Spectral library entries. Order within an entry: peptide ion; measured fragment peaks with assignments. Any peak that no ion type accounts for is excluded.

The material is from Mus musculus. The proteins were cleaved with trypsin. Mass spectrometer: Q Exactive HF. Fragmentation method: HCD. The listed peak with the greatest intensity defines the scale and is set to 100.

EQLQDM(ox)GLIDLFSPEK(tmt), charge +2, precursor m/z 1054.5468
101.072:3.5 "imm Q"
120.081:3.2 "imm F"
230.170:22.7 "tag ion"
240.098:16.9 "b2-H2O"
242.150:8.0 "QL internal"
244.093:4.7 "QD internal"
258.109:18.2 "b2"
263.070:3.8 "DM(ox) internal"
318.149:3.6 "M(ox)GL internal"
320.091:5.4 "DM(ox)G internal"
353.182:15.2 "b3-H2O"
357.177:9.2 "LQD internal"
370.209:4.9 "QLQ internal"
371.192:5.0 "b3"
376.276:49.2 "y1"
391.128:3.7 "QDM(ox) internal"
433.175:6.0 "DM(ox)GL internal"
448.150:3.6 "QDM(ox)G internal"
481.242:4.1 "b4-H2O"
504.214:3.1 "LQDM(ox) internal"
505.318:6.6 "y2"
596.268:10.6 "b5-H2O"
602.372:100.0 "y3"
689.404:83.5 "y4"
743.303:6.7 "b6-H2O"
800.324:7.5 "b7-H2O"
836.473:41.5 "y5"
949.558:28.0 "y6"
1064.583:47.0 "y7"
1177.668:29.9 "y8"
1290.751:3.9 "y9"
1291.763:4.4 "y9 isotope"
1347.778:10.2 "y10"
1348.781:11.7 "y10 isotope"
1430.806:3.5 "y11-CH4SO"
1431.817:3.6 "y11-CH4SO isotope"
1545.835:5.0 "y12-CH4SO"
1546.840:5.7 "y12-CH4SO isotope"
Confidence in the match: 99%

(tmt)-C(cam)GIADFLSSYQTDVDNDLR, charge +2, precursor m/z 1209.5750
136.076:3.6 "imm Y"
158.093:4.5 "y1-NH3"
175.119:24.8 "y1"
230.170:33.4 "tag ion"
271.177:4.8 "y2-NH3"
288.203:100.0 "y2"
362.206:11.6 "a1"
390.201:21.3 "b1"
444.172:3.1 "DVDN internal"
447.222:24.0 "b2"
500.246:4.2 "y4-NH3"
517.273:45.9 "y4"
532.312:19.1 "a3"
560.306:32.0 "b3"
631.344:18.9 "b4"
632.299:5.7 "y5"
731.368:38.9 "y6"
746.370:77.7 "b5"
846.394:4.9 "y7"
865.444:4.9 "a6"
893.439:22.9 "b6"
947.443:6.4 "y8"
978.533:4.0 "a7"
1006.523:20.9 "b7"
1093.555:11.0 "b8"
1162.579:5.4 "b9-H2O"
1180.586:5.0 "b9"
1200.571:9.1 "precursor-H2O 2+"
1201.069:15.7 "precursor-NH3 2+"
1238.564:4.7 "y10"
1325.605:8.7 "y11"
1343.647:3.7 "b10"
1412.628:13.6 "y12"
1471.708:5.1 "b11"
1525.713:5.9 "y13"
1672.782:17.1 "y14"
1687.785:8.9 "b13"
1787.818:4.9 "y15"
1858.849:7.0 "y16"
1901.885:5.3 "b15"
2028.954:3.1 "y18"
2130.958:5.1 "b17"
Confidence in the match: 99%

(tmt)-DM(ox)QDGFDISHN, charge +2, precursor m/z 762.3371
110.072:100.0 "imm H"
120.081:9.2 "imm F"
197.104:7.6 "SH-CO internal"
201.123:4.8 "IS internal"
207.088:4.3 "SH-H2O internal"
225.098:31.3 "SH internal"
230.171:13.5 "tag ion"
252.110:9.5 "y2-H2O"
253.093:10.9 "y2-NH3"
270.120:49.4 "y2"
317.202:9.1 "a1"
320.125:3.4 "DGF internal"
339.142:5.4 "y3-H2O"
340.126:5.7 "y3-NH3"
345.197:13.0 "b1"
357.152:27.8 "y3"
428.234:3.4 "b2-CH4SO"
470.237:8.1 "y4"
492.234:4.1 "b2"
556.293:5.6 "b3-CH4SO"
585.264:3.4 "y5"
620.292:3.8 "b3"
671.320:28.7 "b4-CH4SO"
728.343:6.3 "b5-CH4SO"
730.337:28.4 "precursor-CH4SO 2+"
735.318:18.1 "b4"
789.354:6.2 "y7"
792.341:9.7 "b5"
875.410:8.1 "b6-CH4SO"
939.411:8.0 "b6"
990.437:69.7 "b7-CH4SO"
1054.436:47.7 "b7"
1103.522:20.5 "b8-CH4SO"
1167.521:13.4 "b8"
1190.555:27.5 "b9-CH4SO"
1236.541:13.7 "b9-H2O"
1254.553:17.1 "b9"
Confidence in the match: 99%

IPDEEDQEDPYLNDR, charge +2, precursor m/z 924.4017
175.119:20.7 "y1"
183.149:4.6 "a2"
185.092:5.2 "PD-CO internal"
211.145:2.8 "b2"
213.087:19.0 "PD internal"
245.077:4.7 "DE internal"
290.145:3.3 "y2"
326.171:3.5 "b3"
342.130:15.3 "PDE internal"
356.108:3.2 "DEE-H2O internal"
373.136:2.4 "EDQ internal"
374.120:3.4 "DEE internal"
404.189:10.0 "y3"
427.218:3.2 "a4"
455.213:3.5 "b4"
471.172:12.7 "PDEE internal"
517.273:7.2 "y4"
584.258:3.2 "b5"
586.199:14.6 "PDEED internal"
699.283:3.5 "b6"
714.260:3.0 "PDEEDQ internal"
759.380:5.2 "y6-H2O"
760.369:5.2 "y6-NH3"
777.389:100.0 "y6"
892.415:14.0 "y7"
1021.458:11.1 "y8"
1071.409:5.1 "b9"
1132.494:7.2 "y9-NH3"
1149.518:10.7 "y9"
1264.545:11.4 "y10"
1393.589:6.9 "y11"
1522.621:3.7 "y12"
1637.659:6.4 "y13"
Confidence in the match: 99%

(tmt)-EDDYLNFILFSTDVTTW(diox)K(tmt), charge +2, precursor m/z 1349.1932
120.081:2.3 "imm F"
230.171:41.5 "tag ion"
331.218:5.7 "a1"
359.213:13.2 "b1"
375.205:2.6 "LNF internal"
376.276:21.4 "y1"
474.240:32.3 "b2"
571.257:2.7 "b3-H2O"
577.319:26.9 "y2-NH3"
589.267:100.0 "b3"
594.345:16.5 "y2"
695.393:22.5 "y3"
724.336:6.9 "a4"
752.331:40.4 "b4"
796.441:31.2 "y4"
837.420:11.6 "a5"
865.415:34.9 "b5"
895.509:31.4 "y5"
951.463:7.3 "a6"
962.438:2.1 "b6-NH3"
979.458:48.9 "b6"
1010.537:11.4 "y6"
1098.531:16.0 "a7"
1111.585:12.8 "y7"
1126.526:49.5 "b7"
1180.605:2.3 "y8-H2O"
1198.617:31.0 "y8"
1211.616:5.1 "a8"
1222.590:3.3 "b8-NH3"
1239.611:35.9 "b8"
1327.678:4.6 "y9-H2O"
1335.681:2.7 "b9-NH3"
1340.186:3.3 "precursor-H2O 2+"
1340.684:10.0 "precursor-NH3 2+"
1345.686:26.1 "y9"
1352.695:20.0 "b9"
1440.758:2.0 "y10-H2O"
1458.770:26.4 "y10"
1499.763:6.9 "b10"
1571.854:10.1 "y11"
1718.925:4.7 "y12"
1719.925:5.8 "y12 isotope"
1802.877:3.1 "b13"
1803.876:4.8 "b13 isotope"
1832.968:5.4 "y13"
2109.117:2.1 "y15"
2110.117:3.6 "y15 isotope"
Confidence in the match: 90%